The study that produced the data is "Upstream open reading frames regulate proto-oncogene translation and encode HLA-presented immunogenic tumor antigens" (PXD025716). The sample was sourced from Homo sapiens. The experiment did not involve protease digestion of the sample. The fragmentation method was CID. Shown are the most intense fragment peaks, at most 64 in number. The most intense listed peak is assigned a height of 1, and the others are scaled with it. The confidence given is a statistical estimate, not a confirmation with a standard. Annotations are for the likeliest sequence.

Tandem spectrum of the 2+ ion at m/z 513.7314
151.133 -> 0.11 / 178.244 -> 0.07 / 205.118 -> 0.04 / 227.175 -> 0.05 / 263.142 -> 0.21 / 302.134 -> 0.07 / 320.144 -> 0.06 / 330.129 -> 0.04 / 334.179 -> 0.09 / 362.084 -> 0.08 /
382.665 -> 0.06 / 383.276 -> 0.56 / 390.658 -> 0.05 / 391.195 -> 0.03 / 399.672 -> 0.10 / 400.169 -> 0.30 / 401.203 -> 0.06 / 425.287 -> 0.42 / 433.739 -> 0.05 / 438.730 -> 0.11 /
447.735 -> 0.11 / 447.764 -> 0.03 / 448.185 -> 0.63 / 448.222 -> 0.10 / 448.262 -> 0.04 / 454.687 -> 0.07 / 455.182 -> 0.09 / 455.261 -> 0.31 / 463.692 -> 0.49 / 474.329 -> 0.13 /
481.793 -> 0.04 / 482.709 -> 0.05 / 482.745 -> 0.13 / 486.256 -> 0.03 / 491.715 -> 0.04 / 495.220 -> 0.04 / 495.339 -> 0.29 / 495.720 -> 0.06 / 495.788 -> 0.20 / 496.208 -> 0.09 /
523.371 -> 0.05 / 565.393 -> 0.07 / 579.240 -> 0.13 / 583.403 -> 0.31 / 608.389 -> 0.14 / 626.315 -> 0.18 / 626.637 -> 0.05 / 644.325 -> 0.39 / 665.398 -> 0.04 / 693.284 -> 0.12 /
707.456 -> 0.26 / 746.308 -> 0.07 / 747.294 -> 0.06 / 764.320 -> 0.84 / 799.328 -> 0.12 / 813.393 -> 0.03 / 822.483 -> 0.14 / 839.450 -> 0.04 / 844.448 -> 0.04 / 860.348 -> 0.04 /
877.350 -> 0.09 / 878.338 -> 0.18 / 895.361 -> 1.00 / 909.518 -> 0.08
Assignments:
263.14	y2 +ML
334.18	y3 +A
448.22	y4 +N
579.24	b5
693.28	b6 +N
764.32	b7 +A
895.36	b8 +M
746.31	b7-H2O
747.29	b7-NH3
877.35	b8-H2O
878.34	b8-NH3
First choice: FQSDTNAML
Match probability: 95%
Other candidates: nothing close
Molecular formula: C43H67N11O16S | Monoisotopic mass: 1025.4488 Da | Mass error: -0.5 ppm | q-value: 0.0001 | Protein: YEATS domain-containing protein 4 (YEATS4, O95619) | Protein's organism: Homo sapiens | Order not shown by the fragments: F1-T5